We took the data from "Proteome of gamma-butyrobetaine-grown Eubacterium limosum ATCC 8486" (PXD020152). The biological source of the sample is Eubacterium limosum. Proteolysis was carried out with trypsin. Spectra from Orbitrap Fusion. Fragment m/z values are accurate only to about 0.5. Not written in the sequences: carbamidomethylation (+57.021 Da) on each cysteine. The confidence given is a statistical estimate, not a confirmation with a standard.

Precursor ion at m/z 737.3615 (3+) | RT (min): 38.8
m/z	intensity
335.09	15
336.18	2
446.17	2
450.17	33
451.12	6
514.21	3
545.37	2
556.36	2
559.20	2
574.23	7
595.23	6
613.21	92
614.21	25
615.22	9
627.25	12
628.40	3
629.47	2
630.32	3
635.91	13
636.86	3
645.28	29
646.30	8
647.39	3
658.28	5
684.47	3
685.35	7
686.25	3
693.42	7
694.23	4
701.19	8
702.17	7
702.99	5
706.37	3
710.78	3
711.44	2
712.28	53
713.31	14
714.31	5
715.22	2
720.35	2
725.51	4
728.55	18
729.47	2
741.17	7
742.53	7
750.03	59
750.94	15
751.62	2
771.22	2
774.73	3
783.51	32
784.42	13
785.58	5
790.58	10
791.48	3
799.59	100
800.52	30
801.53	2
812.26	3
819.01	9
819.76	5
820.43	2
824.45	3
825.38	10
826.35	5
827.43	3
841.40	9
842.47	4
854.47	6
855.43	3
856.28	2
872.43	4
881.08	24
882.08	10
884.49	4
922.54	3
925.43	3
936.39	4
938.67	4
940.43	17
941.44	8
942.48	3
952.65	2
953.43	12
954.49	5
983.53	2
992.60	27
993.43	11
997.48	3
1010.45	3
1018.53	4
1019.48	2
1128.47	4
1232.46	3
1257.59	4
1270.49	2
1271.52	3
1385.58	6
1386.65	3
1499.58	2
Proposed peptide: LLSEMAPVVGMEQLVYDCR 99%
Mods: only the fixed ones | Formula: C95H156N24O30S3 | Theoretical neutral mass: 2209.0581 Da | Precursor error: +2.1 ppm | Share of listed intensity explained: 65% | Backbone bonds with an ion: 14 of 18
Marked peaks: 335.09 y2, 450.17 y3, 613.21 y4, 712.28 y5, 825.38 y6, 953.43 y7, 1270.49 y10, 635.91 y10²⁺, 783.51 y13²⁺, 819.01 y14²⁺, 884.49 y15²⁺, 992.60 y17²⁺, 574.23 b5, 645.28 b6, 841.40 b8, 997.48 b10, 1128.47 b11, 1257.59 b12, 1385.58 b13, 750.03 b14²⁺, 799.59 b15²⁺, 881.08 b16²⁺, 595.23 y4-H2O, 936.39 y7-NH3, 790.58 b15-H2O²⁺, 451.12 y3 iso1, 614.21 y4 iso1, 646.30 b6 iso1, 713.31 y5 iso1, 826.35 y6 iso1, 842.47 b8 iso1, 954.49 y7 iso1, 1386.65 b13 iso1